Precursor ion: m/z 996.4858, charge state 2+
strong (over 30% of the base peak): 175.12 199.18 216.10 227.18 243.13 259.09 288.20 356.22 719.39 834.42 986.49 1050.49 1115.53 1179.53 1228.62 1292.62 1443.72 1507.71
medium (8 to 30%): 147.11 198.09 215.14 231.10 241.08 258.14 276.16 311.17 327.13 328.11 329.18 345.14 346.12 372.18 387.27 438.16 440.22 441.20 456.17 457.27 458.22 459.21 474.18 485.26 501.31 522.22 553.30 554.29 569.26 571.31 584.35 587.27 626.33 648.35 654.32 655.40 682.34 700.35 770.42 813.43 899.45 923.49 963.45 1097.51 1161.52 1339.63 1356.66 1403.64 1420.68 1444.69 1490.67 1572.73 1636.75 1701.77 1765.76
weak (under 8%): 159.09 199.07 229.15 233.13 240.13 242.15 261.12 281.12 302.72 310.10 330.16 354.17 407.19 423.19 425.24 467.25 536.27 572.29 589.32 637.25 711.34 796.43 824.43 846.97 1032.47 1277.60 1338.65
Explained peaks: 175.12 [y(1) +R], 288.20 [y(2) +L], 387.27 [y(3) +V], 501.31 [y(4) +N], 648.35 [y(5) +M(+15.99)], 719.39 [y(6) +A], 834.42 [y(7) +D], 963.45 [y(8) +E], 1050.49 [y(9) +S], 1179.53 [y(10) +E], 1292.62 [y(11) +L], 1420.68 [y(12) +Q], 1507.71 [y(13) +S], 1636.75 [y(14) +E], 227.18 [b(2) +LL], 356.22 [b(3) +E], 485.26 [b(4) +E], 572.29 [b(5) +S], 700.35 [b(6) +Q], 813.43 [b(7) +L], 584.35 [y(5)-CH4SO], 770.42 [y(7)-CH4SO], 986.49 [y(9)-CH4SO], 1032.47 [y(9)-H2O], 1115.53 [y(10)-CH4SO], 1161.52 [y(10)-H2O], 1228.62 [y(11)-CH4SO], 1403.64 [y(12)-NH3], 1443.72 [y(13)-CH4SO], 1490.67 [y(13)-NH3], 467.25 [b(4)-H2O], 554.29 [b(5)-H2O], 682.34 [b(6)-H2O], 199.18 [a(2)], 457.27 [a(4)], 198.09 [SQ-H2O internal], 215.14 [LE-CO internal], 216.10 [SQ internal], 231.10 [EE-CO internal], 241.08 [EE-H2O internal], 242.15 [QL internal], 243.13 [LE internal], 259.09 [EE internal], 311.17 [SQL-H2O internal], 327.13 [ESQ-H2O internal], 328.11 [EES-H2O internal], 329.18 [SQL internal], 330.16 [LES internal], 345.14 [ESQ internal], 346.12 [EES internal], 354.17 [LEE-H2O internal], 372.18 [LEE internal], 458.22 [ESQL internal], 459.21 [LEES internal], 474.18 [EESQ internal]
Best candidate: LLEESQLESEDAM(+15.99)NVLR [0.99]
PTMs: oxidation on M13
Error: +2.7 ppm
Explained intensity: 76%
Cleavages seen: 15 of 16
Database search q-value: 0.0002
Protein: Paramyosin (unc-15, P10567)
Protein positions: 104-120
Neutral mass: 1990.957 Da
Stretches of unproven order: none

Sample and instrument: Organisms in this study: Caenorhabditis elegans and Homo sapiens. Digested with trypsin. The instrument was Q Exactive HF, and the fragmentation method was HCD.